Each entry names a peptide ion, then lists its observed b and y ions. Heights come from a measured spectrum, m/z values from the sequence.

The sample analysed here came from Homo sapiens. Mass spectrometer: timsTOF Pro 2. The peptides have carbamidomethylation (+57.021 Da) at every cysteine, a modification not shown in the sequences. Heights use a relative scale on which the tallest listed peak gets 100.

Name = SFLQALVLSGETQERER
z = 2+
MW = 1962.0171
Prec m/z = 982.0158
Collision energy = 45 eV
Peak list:
> {660.37, 42} (b6)
> {759.44, 100} (b7)
> {818.41, 23} (y6)
> {1004.48, 27} (y8)
> {1091.51, 61} (y9)

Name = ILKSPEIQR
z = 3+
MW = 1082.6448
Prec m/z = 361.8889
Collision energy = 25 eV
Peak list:
> {303.18, 35} (y2)
> {321.68, 23} (y5²⁺)
> {416.26, 64} (y3)
> {539.36, 16} (b5)
> {545.30, 27} (y4)
> {642.36, 100} (y5)
> {668.40, 8} (b6)
> {729.39, 81} (y6)
> {857.48, 26} (y7)

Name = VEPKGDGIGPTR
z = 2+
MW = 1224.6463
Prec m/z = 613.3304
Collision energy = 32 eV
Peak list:
> {430.24, 47} (y4)
> {543.32, 50} (y5)
> {600.35, 92} (y6)
> {626.31, 54} (b6)
> {715.37, 43} (y7)
> {772.39, 88} (y8)
> {853.44, 7} (b9)
> {900.49, 49} (y9)
> {997.54, 100} (y10)
> {1126.59, 60} (y11)

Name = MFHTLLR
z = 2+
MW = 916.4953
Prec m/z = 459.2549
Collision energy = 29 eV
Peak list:
> {401.29, 100} (y3)
> {416.18, 64} (b3)
> {502.33, 88} (y4)
> {517.22, 62} (b4)
> {630.31, 32} (b5)
> {639.39, 86} (y5)
> {786.46, 43} (y6)

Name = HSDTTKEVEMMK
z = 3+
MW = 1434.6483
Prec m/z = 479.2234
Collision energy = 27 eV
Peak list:
> {409.19, 43} (y3)
> {441.17, 61} (b4)
> {514.24, 92} (b9²⁺)
> {538.24, 70} (y4)
> {542.22, 100} (b5)
> {548.77, 81} (y9²⁺)
> {637.30, 53} (y5)
> {766.35, 62} (y6)
> {894.44, 62} (y7)
> {898.43, 56} (b8)

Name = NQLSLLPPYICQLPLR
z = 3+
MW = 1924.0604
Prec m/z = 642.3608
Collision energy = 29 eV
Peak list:
> {356.19, 70} (b3)
> {385.26, 66} (y3)
> {393.72, 96} (y6²⁺)
> {443.22, 84} (b4)
> {498.34, 53} (y4)
> {556.31, 59} (b5)
> {580.32, 99} (y9²⁺)
> {626.40, 78} (y5)
> {628.84, 94} (y10²⁺)
> {669.39, 71} (b6)
> {766.45, 17} (b7)
> {786.43, 56} (y6)
> {899.51, 57} (y7)
> {1026.56, 61} (b9)
> {1062.58, 100} (y8)
> {1159.63, 50} (y9)
> {1256.68, 19} (y10)

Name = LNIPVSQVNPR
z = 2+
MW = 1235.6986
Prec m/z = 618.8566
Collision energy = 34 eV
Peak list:
> {228.13, 82} (b2)
> {272.17, 29} (y2)
> {341.22, 35} (b3)
> {485.28, 19} (y4)
> {537.34, 17} (b5)
> {613.34, 33} (y5)
> {624.37, 16} (b6)
> {700.37, 45} (y6)
> {799.44, 62} (y7)
> {851.50, 10} (b8)
> {896.49, 100} (y8)
> {1009.58, 20} (y9)
> {1123.62, 17} (y10)

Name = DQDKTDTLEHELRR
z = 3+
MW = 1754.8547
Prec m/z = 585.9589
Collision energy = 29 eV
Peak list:
> {355.71, 46} (y5²⁺)
> {359.12, 47} (b3)
> {527.29, 44} (y8²⁺)
> {573.35, 13} (y4)
> {635.33, 41} (y10²⁺)
> {699.38, 38} (y11²⁺)
> {703.29, 34} (b6)
> {710.41, 25} (y5)
> {756.89, 100} (y12²⁺)
> {791.38, 43} (b13²⁺)
> {1046.46, 40} (b9)

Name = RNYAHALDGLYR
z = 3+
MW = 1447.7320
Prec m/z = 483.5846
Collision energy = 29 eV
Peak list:
> {271.15, 10} (b2)
> {321.66, 17} (b5²⁺)
> {338.18, 11} (y2)
> {357.18, 11} (b6²⁺)
> {434.21, 23} (b3)
> {451.27, 8} (y3)
> {471.23, 11} (b8²⁺)
> {472.75, 9} (y8²⁺)
> {499.74, 11} (b9²⁺)
> {505.25, 100} (b4)
> {508.27, 12} (y9²⁺)
> {508.29, 15} (y4)
> {623.31, 18} (y5)
> {642.31, 10} (b5)
> {713.35, 5} (b6)
> {736.40, 33} (y6)
> {807.44, 17} (y7)
> {944.49, 8} (y8)

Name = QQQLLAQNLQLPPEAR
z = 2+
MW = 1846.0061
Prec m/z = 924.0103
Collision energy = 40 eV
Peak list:
> {246.16, 4} (y2)
> {257.12, 24} (b2)
> {375.20, 15} (y3)
> {385.18, 34} (b3)
> {472.25, 37} (y4)
> {498.27, 24} (b4)
> {569.30, 100} (y5)
> {611.35, 29} (b5)
> {682.39, 23} (y6)
> {810.45, 10} (y7)
> {923.53, 15} (y8)
> {924.49, 16} (b8)
> {1037.57, 37} (y9)
> {1165.63, 13} (y10)
> {1236.67, 8} (y11)
> {1278.72, 32} (b11)
> {1349.75, 31} (y12)

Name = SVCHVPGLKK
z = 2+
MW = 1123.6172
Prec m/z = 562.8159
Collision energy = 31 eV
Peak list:
> {275.21, 24} (y2)
> {347.14, 33} (b3)
> {445.31, 41} (y4)
> {484.20, 45} (b4)
> {542.37, 100} (y5)
> {583.27, 58} (b5)
> {641.43, 34} (y6)
> {737.34, 28} (b7)
> {778.49, 60} (y7)
> {850.42, 25} (b8)
> {938.52, 15} (y8)
> {978.52, 15} (b9)
> {1037.59, 15} (y9)

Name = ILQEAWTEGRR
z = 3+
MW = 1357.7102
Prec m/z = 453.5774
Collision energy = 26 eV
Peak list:
> {388.24, 16} (y3)
> {402.71, 15} (y6²⁺)
> {438.23, 44} (y7²⁺)
> {502.75, 43} (y8²⁺)
> {517.28, 12} (y4)
> {566.78, 64} (y9²⁺)
> {618.33, 8} (y5)
> {623.32, 100} (y10²⁺)
> {804.41, 6} (y6)
> {875.45, 20} (y7)
> {1004.49, 5} (y8)
> {1132.55, 3} (y9)

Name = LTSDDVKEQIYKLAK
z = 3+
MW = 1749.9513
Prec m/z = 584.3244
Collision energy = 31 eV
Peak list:
> {218.15, 44} (y2)
> {331.23, 35} (y3)
> {459.33, 56} (y4)
> {532.22, 27} (b5)
> {560.84, 36} (y9²⁺)
> {610.37, 47} (y10²⁺)
> {622.39, 31} (y5)
> {725.40, 41} (y12²⁺)
> {735.48, 38} (y6)
> {768.92, 60} (y13²⁺)
> {819.44, 100} (y14²⁺)
> {863.53, 20} (y7)
> {888.43, 30} (b8)
> {992.58, 30} (y8)
> {1016.49, 27} (b9)
> {1120.67, 34} (y9)
> {1129.57, 28} (b10)
> {1219.74, 41} (y10)